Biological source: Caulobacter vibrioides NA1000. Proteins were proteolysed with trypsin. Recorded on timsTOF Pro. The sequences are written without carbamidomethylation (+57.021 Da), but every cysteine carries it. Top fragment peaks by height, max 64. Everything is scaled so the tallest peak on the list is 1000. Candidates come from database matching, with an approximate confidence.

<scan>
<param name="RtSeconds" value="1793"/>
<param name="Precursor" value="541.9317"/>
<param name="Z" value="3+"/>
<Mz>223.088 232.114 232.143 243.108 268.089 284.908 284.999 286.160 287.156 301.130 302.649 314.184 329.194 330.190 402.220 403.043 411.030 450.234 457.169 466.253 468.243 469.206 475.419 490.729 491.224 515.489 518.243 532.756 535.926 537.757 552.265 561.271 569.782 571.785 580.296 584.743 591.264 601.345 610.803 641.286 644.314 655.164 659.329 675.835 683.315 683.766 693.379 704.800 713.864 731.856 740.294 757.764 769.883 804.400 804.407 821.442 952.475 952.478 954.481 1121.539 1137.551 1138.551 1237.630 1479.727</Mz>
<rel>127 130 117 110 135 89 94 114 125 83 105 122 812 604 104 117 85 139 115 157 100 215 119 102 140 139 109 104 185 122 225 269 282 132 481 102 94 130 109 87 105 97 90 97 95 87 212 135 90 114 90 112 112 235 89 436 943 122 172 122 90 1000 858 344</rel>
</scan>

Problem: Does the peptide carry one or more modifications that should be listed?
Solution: No modifications to list.

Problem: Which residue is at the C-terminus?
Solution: Arginine (R)

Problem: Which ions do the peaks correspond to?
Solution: y2 = 232.143, y3 = 329.194, y4 = 466.253, y5 = 580.296, y6 = 693.379, y7 = 821.442, y8 = 952.478, y9 = 1138.551, y9^2+ = 569.782, y10 = 1237.630, y13 = 1479.727, y7-NH3 = 804.407, y9-NH3 = 1121.539, y9-NH3^2+ = 561.271, y10-NH3^2+ = 610.803, y13-NH3^2+ = 731.856, b6-NH3 = 469.206, precursor-H2O^3+ = 535.926, int(GGQ) = 243.108

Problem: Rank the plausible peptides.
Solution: SGGGQVWMQINHPGR (99%)

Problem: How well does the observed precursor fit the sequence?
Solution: Theoretical m/z 541.9318; mass error -0.2 ppm.

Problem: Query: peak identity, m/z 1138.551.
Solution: m/z 1138.551: y9, the last 9 residues (WMQINHPGR), charge 1+.

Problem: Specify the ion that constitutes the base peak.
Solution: The annotation at m/z 1138.551 is y9, which stands for the last 9 residues (WMQINHPGR), charge 1+.